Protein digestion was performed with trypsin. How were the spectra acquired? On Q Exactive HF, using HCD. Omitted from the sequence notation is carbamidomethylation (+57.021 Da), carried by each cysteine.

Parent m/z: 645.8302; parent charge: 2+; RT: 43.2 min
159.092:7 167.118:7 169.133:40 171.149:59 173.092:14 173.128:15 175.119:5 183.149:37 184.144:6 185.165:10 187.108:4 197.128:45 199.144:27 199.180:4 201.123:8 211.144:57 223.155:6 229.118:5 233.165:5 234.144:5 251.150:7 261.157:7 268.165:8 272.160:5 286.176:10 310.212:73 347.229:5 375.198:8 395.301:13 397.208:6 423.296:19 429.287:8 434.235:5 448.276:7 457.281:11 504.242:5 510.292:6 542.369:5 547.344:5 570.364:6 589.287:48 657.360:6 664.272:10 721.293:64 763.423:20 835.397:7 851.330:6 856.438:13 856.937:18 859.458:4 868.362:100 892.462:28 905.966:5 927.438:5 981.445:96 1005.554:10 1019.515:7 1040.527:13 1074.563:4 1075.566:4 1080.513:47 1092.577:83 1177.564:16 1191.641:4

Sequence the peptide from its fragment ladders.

At charge 2+, a precursor m/z of 645.8302 gives a neutral mass of 1289.646 Da.

y fragments, read from the C-terminus, starting with one water and one proton (19.018):
y2 261.157: +242.139 = a gap that could be E + L/I, or K + N
y3 375.198: +114.041 = N
y4 504.242: +129.044 = E
y5 664.272: +160.030 = C(+57.02)
y6 721.293: +57.021 = G
y7 868.362: +147.069 = F
y8 981.445: +113.083 = L/I
y9 1080.513: +99.068 = V
y10 1177.564: +97.051 = P
Intact peptide (MH+) less the final y ion: 113.09 = L/I

Take a proton (1.007) as the start and read the b series from the N-terminus:
b2 211.144: +210.137 = a gap that could be L/I + P
b3 310.212: +99.068 = V
b4 423.296: +113.084 = L/I
b5 570.364: +147.068 = F

These singly charged ions give only part of the sequence: LPVLFGCEN<242.139>. L = Leu or Ile.

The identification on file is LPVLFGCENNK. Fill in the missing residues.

NK weighs 242.138, for the gap of 242.139.
Calculated mass 1289.644 Da; observed 1289.646 Da.

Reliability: 99%
Assignments:
  169.133 internal PV-CO
  183.149 a2
  197.128 internal PV
  211.144 b2
  261.157 y2
  310.212 b3
  375.198 y3
  395.301 a4
  423.296 b4
  457.281 internal PVLF
  504.242 y4
  542.369 a5
  570.364 b5
  589.287 y10++
  664.272 y5
  721.293 y6
  851.330 y7-NH3
  868.362 y7
  981.445 y8
  1080.513 y9
  1177.564 y10
Likely interfering peptide: VVSLESEVTSLK, charge 2, m/z 645.86; its peaks: b2 199.144, b3 286.176, y3 347.229, y4 448.276, y5 547.344, y7 763.423, y8 892.462, y10 1092.577, y11 1191.641